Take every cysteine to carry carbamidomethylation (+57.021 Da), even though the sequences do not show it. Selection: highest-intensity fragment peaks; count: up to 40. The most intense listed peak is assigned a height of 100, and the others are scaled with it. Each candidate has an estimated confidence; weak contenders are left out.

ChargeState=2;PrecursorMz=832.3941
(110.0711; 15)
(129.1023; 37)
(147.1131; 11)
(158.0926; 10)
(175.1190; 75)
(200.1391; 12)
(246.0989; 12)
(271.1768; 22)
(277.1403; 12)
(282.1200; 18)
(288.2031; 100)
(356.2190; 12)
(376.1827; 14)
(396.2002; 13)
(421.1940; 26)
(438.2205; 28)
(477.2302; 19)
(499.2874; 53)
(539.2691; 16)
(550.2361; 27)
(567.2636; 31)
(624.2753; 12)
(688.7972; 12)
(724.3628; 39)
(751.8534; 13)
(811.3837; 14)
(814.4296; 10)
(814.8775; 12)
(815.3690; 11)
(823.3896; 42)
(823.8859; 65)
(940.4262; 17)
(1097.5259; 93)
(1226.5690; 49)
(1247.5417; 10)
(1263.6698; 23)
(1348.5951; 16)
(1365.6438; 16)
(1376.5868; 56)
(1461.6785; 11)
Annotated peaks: 175.1190 = y1 | 288.2031 = y2 | 724.3628 = y6 | 1097.5259 = y9 | 1226.5690 = y10 | 282.1200 = b3 | 438.2205 = b4 | 567.2636 = b5 | 811.3837 = b7 | 940.4262 = b8 | 1247.5417 = b11 | 624.2753 = b11++ | 1376.5868 = b12 | 688.7972 = b12++ | 158.0926 = y1-NH3 | 271.1768 = y2-NH3 | 1365.6438 = y11-NH3 | 751.8534 = y12-NH3++ | 421.1940 = b4-NH3 | 550.2361 = b5-NH3 | 539.2691 = a5 | 1348.5951 = a12 | 823.3896 = prec-H2O++ | 823.8859 = prec-NH3++ | 110.0711 = imm H
Putative IDs:
1) GSHREPFESYGELR | 99%
Formula: C72H106N22O24
Error: -0.8 ppm
Backbone bonds with an ion: 8 of 13
Source protein: RNA-binding motif protein, X-linked-like-2 (RBMXL2, O75526)
Protein positions: 277-290
Observed mass: 1662.774 Da
Order taken from the database: G1-H3, P6-F7, S9-G11

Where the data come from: Organism: Homo sapiens. Conditions of this sample: clinical group: histologically normal; time: adult; material: testis; extract: basic reversed-phase peptide fractionation; method: basic reversed-phase fractionation, LTQ Orbitrap Elite; fraction: 23. Digestion was done with trypsin. Spectra were acquired by HCD fragmentation.